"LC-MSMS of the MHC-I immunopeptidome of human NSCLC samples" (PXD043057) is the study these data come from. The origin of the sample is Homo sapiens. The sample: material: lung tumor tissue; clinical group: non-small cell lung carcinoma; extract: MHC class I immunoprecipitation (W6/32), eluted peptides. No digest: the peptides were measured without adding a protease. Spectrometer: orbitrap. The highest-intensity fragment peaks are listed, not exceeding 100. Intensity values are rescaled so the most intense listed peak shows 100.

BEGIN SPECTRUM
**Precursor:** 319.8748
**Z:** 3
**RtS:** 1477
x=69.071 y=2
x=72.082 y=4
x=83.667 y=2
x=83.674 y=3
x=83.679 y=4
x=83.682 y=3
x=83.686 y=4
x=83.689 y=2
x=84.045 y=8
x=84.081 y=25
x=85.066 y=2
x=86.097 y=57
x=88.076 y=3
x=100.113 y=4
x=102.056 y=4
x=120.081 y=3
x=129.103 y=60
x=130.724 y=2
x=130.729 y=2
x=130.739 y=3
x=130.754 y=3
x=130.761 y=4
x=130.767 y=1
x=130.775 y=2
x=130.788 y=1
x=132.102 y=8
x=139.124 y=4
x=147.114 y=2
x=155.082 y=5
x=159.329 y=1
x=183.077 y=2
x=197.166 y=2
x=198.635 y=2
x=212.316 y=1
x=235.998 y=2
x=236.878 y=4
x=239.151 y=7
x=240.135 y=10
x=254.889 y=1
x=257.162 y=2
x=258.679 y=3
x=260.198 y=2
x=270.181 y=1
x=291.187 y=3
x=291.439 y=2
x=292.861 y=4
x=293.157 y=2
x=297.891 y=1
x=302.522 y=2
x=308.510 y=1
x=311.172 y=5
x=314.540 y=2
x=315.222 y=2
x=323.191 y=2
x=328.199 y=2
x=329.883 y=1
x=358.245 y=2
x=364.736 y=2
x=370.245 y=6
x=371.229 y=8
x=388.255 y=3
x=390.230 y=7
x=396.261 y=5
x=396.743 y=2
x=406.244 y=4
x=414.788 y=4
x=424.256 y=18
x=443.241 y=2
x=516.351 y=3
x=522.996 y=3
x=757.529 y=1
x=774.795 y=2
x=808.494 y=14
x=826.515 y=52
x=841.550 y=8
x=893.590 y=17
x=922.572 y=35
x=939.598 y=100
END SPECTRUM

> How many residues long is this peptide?
Residue count: 8.

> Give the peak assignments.
132.10: y1 | 260.20: y2 | 388.26: y3 | 516.35: y4 | 258.68: y4^2+ | 315.22: y5^2+ | 757.53: y6 | 414.79: y7^2+ | 826.52: b7 | 370.25: y3-H2O | 371.23: y3-NH3 | 183.08: b2-H2O | 311.17: b3-H2O | 424.26: b4-H2O | 102.06: a1 | 84.05: imm(E-H2O) | 84.08: imm(K-NH3) | 86.10: imm(L/I)

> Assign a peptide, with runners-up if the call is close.
EAKIKQKL
Probability: 99%